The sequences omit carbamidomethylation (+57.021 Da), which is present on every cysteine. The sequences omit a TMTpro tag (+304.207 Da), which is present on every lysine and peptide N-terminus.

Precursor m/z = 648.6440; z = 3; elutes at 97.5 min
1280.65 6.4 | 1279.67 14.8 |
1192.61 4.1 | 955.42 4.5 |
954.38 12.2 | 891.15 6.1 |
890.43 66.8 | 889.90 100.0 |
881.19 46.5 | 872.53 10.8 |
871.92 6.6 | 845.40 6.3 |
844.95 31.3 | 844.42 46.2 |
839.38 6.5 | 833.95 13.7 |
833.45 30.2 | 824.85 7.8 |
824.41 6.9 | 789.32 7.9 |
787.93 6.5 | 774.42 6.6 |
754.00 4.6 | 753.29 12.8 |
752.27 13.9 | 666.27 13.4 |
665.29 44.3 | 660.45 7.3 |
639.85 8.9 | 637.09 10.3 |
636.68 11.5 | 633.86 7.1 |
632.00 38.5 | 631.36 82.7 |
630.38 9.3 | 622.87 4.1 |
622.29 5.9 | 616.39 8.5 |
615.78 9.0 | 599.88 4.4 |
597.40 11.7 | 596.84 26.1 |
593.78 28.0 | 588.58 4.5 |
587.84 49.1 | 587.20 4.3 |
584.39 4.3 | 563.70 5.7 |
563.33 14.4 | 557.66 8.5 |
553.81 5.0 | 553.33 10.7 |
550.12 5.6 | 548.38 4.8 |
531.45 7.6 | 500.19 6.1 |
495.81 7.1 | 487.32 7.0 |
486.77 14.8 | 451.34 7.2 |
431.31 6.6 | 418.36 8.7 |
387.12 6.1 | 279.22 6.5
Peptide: ILENSEDSSPECLF (very strong)
Mods: only the fixed ones | Chemical formula: C77[13C]7H131N17[15N]2O31S | Theoretical neutral mass: 1942.9155 Da | Intensity explained: 55% | Protein: Lymphoid-specific helicase (HELLS, Q9NRZ9) | Position in protein: 825-838 | Organism: Homo sapiens
What each peak is: 279.22 y2; 418.36 b1; 531.45 b2; 553.33 b7^2; 587.84 b8-18^2; 596.84 b8^2; 631.36 b9-18^2; 660.45 b3; 665.29 y5; 666.27 y5+i; 752.27 y6; 774.42 b4; 824.41 b12-18^2; 833.45 b12^2; 839.38 y7; 844.42 b5-17; 881.19 b13-18^2; 889.90 b13^2; 954.38 y8; 955.42 y8+i; 1192.61 b8; 1279.67 b9; 1280.65 b9+i

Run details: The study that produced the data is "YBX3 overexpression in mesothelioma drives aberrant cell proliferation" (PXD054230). This one is from Homo sapiens. OOPS (AGPC phase partition) interfaces and inputs solubilised in RapiGest, reduced, alkylated, trypsin digested, TMTpro labelled, high-pH reverse-phase fractionated; nano-LC C18 on Orbitrap Eclipse, DDA with TMT MS2/MS3. Sample conditions: material: cultured cells; mixed conditions: mesothelioma patient-derived cell lines 7T, 8T, 13T and healthy primary control cells. The digest was prepared with trypsin. Spectra were acquired by CID fragmentation. MS2 resolution: low (0.5 m/z tolerance).